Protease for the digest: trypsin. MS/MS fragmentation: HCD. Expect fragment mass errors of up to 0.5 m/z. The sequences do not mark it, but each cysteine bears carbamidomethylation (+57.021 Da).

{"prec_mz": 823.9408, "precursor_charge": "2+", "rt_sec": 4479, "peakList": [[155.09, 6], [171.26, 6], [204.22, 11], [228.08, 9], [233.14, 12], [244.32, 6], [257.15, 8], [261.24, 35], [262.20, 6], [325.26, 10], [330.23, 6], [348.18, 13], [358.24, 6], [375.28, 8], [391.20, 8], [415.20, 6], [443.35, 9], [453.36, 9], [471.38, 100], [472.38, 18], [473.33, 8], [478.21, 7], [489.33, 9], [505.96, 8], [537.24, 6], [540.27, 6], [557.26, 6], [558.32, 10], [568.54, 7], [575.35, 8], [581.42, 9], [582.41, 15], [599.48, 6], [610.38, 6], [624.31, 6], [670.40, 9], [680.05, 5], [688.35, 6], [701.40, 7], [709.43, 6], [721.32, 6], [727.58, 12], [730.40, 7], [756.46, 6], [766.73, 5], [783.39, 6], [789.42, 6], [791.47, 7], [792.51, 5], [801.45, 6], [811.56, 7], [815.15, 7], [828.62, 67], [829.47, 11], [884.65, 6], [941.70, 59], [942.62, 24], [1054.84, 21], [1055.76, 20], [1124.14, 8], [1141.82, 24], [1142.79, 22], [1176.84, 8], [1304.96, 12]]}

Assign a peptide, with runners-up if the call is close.
STGPYSLITQQPLGGK (99%)

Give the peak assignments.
[(171.26, "b2-H2O"), (204.22, "y2"), (228.08, "b3-H2O"), (244.32, "y3-NH3"), (261.24, "y3"), (325.26, "b4-H2O"), (453.36, "y5-H2O"), (471.38, "y5"), (472.38, "y5 iso1"), (575.35, "b6-H2O"), (581.42, "y6-H2O"), (582.41, "y6-NH3"), (599.48, "y6"), (688.35, "b7-H2O"), (709.43, "y7-H2O"), (727.58, "y7"), (801.45, "b8-H2O"), (811.56, "y8-NH3"), (815.15, "precursor-H2O++"), (828.62, "y8"), (829.47, "y8 iso1"), (941.70, "y9"), (942.62, "y9 iso1"), (1054.84, "y10"), (1141.82, "y11"), (1142.79, "y11 iso1"), (1176.84, "b11"), (1304.96, "y12")]

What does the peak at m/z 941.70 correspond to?
m/z 941.70, ion y9, the last 9 residues (ITQQPLGGK), charge 1+.

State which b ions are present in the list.
b11.